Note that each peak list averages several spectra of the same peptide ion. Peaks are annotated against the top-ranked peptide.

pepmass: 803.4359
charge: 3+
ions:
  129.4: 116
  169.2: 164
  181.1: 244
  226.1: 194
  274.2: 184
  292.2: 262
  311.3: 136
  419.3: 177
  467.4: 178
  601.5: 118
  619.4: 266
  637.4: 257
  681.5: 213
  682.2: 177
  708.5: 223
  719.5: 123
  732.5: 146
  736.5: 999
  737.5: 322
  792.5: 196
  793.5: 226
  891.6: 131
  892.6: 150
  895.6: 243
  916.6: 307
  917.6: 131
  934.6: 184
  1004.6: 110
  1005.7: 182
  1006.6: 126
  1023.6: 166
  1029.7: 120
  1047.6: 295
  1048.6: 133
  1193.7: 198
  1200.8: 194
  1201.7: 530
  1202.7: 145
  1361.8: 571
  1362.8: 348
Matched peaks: 419.3: y4; 619.4: y6 +SL; 732.5: y7 +L; 895.6: y8 +Y; 1023.6: y9 +Q; 1193.7: y11 +GL; 1361.8: y13 +PA; 681.5: y13(2+); 637.4: b7; 736.5: b8 +V; 934.6: b10 +PT; 1047.6: b11 +L; 601.5: y6-H2O; 1005.7: y9-H2O; 719.5: b8-NH3; 916.6: b10-H2O; 1029.7: b11-H2O; 708.5: a8; 737.5: b8 M+1; 1048.6: b11 M+1; 1362.8: y13 M+1
Candidates, best first:
1. HNALSGGVPTLPAGLQYLSLSANK | highly likely
Intensity explained: 61%

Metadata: The sample is from Zea mays. Fragmentation = HCD. Fragment tolerance: 0.5 m/z.